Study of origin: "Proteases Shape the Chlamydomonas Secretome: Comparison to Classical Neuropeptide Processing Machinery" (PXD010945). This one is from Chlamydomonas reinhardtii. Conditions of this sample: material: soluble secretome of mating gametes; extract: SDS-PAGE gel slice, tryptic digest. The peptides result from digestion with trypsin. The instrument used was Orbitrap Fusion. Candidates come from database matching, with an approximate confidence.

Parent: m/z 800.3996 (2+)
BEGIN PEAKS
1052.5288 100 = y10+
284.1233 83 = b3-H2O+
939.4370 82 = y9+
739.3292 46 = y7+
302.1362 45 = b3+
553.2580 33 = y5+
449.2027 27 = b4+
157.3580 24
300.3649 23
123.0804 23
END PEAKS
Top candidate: DSVFVISLADGEYGK
Match confidence: 0.90
Explained intensity: 86%
Organism: Chlamydomonas reinhardtii
Observed mass: 1598.785 Da
Residues the ladder does not order: D1-V3, S7-L8, A9-D10, G11-K15